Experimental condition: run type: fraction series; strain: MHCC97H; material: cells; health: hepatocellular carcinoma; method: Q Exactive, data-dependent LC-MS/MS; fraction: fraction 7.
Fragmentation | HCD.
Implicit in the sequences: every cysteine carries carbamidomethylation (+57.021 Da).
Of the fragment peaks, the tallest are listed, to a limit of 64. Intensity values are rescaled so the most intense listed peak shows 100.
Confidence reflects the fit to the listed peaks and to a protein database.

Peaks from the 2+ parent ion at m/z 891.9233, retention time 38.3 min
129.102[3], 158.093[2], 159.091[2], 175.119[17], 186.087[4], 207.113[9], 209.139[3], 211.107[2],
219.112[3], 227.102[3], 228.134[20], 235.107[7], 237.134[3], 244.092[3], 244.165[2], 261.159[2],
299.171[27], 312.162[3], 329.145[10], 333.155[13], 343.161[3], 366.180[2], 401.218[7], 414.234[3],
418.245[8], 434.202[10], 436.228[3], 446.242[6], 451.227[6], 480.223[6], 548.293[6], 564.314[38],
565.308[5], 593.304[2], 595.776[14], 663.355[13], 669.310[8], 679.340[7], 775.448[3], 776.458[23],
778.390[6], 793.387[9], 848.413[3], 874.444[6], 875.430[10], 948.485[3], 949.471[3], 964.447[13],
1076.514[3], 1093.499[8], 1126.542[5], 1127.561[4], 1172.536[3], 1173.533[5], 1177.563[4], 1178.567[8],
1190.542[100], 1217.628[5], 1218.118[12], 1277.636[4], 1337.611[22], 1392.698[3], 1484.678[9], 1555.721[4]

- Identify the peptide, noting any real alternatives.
  INAFFPEGEDQVNFR - 99%

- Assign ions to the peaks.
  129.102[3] none, 158.093[2] y1-NH3, 159.091[2] none, 175.119[17] y1, 186.087[4] NA internal, 207.113[9] none, 209.139[3] none, 211.107[2] b2-NH3,
219.112[3] AF internal, 227.102[3] PE internal, 228.134[20] b2, 235.107[7] none, 237.134[3] none, 244.092[3] DQ internal, 244.165[2] none, 261.159[2] none,
299.171[27] b3, 312.162[3] none, 329.145[10] none, 333.155[13] NAF internal, 343.161[3] DQV internal, 366.180[2] AFF internal, 401.218[7] none, 414.234[3] none,
418.245[8] a4, 434.202[10] none, 436.228[3] y3, 446.242[6] b4, 451.227[6] none, 480.223[6] NAFF internal, 548.293[6] none, 564.314[38] none,
565.308[5] none, 593.304[2] b5, 595.776[14] y10^2, 663.355[13] y5, 669.310[8] y11^2, 679.340[7] none, 775.448[3] none, 776.458[23] none,
778.390[6] y6, 793.387[9] none, 848.413[3] none, 874.444[6] none, 875.430[10] none, 948.485[3] none, 949.471[3] none, 964.447[13] y8,
1076.514[3] none, 1093.499[8] y9, 1126.542[5] none, 1127.561[4] none, 1172.536[3] y10-H2O, 1173.533[5] y10-H2O iso1, 1177.563[4] none, 1178.567[8] none,
1190.542[100] y10, 1217.628[5] none, 1218.118[12] none, 1277.636[4] none, 1337.611[22] y11, 1392.698[3] none, 1484.678[9] y12, 1555.721[4] y13

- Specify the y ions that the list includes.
  y1, y3, y5, y6, y8, y9, y10, y11, y12 and y13.

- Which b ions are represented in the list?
  b2, b3, b4 and b5.